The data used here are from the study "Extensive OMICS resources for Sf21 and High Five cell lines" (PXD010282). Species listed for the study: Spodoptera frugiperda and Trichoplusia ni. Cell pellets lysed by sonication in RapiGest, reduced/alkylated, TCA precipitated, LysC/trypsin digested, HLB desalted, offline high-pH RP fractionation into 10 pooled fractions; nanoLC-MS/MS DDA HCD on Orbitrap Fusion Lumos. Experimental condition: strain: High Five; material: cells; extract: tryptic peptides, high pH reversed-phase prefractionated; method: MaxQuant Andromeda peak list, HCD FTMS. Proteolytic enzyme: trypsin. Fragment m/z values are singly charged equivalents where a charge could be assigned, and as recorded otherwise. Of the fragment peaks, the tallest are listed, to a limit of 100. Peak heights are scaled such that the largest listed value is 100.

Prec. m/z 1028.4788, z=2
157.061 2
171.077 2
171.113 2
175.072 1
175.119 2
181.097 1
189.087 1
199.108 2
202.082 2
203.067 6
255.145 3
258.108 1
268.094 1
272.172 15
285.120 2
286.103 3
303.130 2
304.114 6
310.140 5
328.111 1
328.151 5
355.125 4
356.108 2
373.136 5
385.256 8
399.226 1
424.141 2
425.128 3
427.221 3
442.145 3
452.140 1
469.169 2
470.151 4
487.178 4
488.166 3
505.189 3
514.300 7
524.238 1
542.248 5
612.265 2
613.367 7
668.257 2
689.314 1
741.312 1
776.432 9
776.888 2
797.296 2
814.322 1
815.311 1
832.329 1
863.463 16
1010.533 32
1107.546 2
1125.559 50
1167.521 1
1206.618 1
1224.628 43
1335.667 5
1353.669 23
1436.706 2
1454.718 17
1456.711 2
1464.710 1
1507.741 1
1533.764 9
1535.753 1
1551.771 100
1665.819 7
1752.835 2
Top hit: SDTSNPTEVDFSYVEIPR
Probability correct: 0.99
PTMs: none
Molecular formula: C89H134N22O34
Theoretical neutral mass: 2054.9433 Da
Error: -0.1 ppm
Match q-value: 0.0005
Source protein: Succinate dehydrogenase assembly factor 2, mitochondrial (LOC113508291, A0A7E5X3N2)
Residues: 25-42
Organism: Trichoplusia ni
Specificity: one end was not made by the enzyme
Order not shown by the fragments: S1-D2
Peak identities: {"171.08": "internal-TS-H2O", "171.11": "internal-PT-CO", "175.07": "a2", "175.12": "y1", "181.10": "internal-PT-H2O", "189.09": "internal-TS", "199.11": "internal-PT", "202.08": "internal-SN", "203.07": "b2", "255.15": "y2-NH3", "272.17": "y2", "285.12": "internal-TSN-H2O", "286.10": "b3-H2O", "303.13": "internal-TSN", "304.11": "b3", "310.14": "internal-PTE-H2O", "328.15": "internal-PTE", "373.14": "b4-H2O", "385.26": "y3", "427.22": "internal-PTEV", "487.18": "b5-H2O", "488.17": "b5-NH3", "505.19": "b5", "514.30": "y4", "542.25": "internal-PTEVD", "613.37": "y5", "689.31": "internal-PTEVDF", "776.43": "y6", "814.32": "b8-H2O", "815.31": "b8-NH3", "832.33": "b8", "863.46": "y7", "1010.53": "y8", "1107.55": "y9-H2O", "1125.56": "y9", "1206.62": "y10-H2O", "1224.63": "y10", "1335.67": "y11-H2O", "1353.67": "y11", "1436.71": "y12-H2O", "1454.72": "y12", "1533.76": "y13-H2O", "1551.77": "y13", "1665.82": "y14", "1752.84": "y15"}